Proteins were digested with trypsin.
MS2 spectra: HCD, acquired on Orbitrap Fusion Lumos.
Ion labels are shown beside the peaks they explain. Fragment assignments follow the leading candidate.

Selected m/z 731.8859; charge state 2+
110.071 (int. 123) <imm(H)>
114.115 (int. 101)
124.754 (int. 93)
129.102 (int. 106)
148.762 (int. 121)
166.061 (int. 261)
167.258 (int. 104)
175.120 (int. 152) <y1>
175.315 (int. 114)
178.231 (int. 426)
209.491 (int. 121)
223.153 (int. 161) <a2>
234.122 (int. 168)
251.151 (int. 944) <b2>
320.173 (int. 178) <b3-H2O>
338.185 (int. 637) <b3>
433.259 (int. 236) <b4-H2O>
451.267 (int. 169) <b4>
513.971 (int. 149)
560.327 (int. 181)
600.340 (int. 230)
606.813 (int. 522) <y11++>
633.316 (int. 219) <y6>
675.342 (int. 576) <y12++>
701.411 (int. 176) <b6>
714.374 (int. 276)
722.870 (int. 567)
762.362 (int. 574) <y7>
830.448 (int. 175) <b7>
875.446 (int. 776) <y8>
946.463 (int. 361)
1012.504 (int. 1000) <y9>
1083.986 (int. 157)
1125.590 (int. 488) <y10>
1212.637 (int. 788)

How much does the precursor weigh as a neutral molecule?
With 1.00728 as the proton mass, (m/z − 1.00728) × 2 = 1461.757 Da.

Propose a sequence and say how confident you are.
LHSLHLEGGC(cam)LAR (prob. 99%)

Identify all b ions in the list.
b2, b3, b4, b6 and b7.

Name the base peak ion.
The ion y9 gives the peak at m/z 1012.504; it corresponds to the last 9 residues (HLEGGCLAR), charge 1+.

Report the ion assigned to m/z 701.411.
That peak, m/z 701.411, is b6: the first 6 residues (LHSLHL), charge 1+.

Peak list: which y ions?
y1, y6, y7, y8, y9, y10, y11 and y12.